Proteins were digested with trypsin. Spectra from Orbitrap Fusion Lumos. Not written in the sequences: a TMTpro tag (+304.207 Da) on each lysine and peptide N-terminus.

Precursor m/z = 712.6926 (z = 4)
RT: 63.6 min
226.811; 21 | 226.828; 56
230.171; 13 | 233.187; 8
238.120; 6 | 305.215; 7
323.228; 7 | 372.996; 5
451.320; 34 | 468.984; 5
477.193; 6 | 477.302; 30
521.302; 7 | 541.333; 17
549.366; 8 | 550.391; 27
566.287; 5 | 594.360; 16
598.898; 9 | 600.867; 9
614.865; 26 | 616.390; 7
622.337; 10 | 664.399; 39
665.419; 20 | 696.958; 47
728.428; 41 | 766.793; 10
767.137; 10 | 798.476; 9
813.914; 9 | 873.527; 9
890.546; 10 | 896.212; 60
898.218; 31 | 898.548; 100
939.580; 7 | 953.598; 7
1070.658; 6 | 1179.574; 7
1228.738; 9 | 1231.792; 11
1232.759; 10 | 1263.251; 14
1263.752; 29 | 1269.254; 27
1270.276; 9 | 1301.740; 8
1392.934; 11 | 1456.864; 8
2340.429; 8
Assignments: [(451.32, "y1 +K"), (550.39, "y2 +V"), (665.42, "y3 +D"), (549.37, "y4^2 +K"), (598.90, "y5^2 +V"), (1392.93, "y7 +PV"), (696.96, "y7^2"), (953.60, "b3 +TKD"), (477.30, "b3^2"), (541.33, "b4^2 +Q"), (1228.74, "b5 +F"), (614.87, "b5^2"), (664.40, "b6^2 +V"), (728.43, "b7^2 +Q"), (766.79, "b12^3"), (939.58, "y11-NH3^2"), (305.22, "whole tag")]
ID: TKDQFVQPVVKDVK 0.99
Molecular formula: C106[13C]28H223N23[15N]8O34; Mass error: +1.3 ppm; Observed mass: 2846.741 Da; Residues whose order the peaks leave open: T1-D3, P8-V9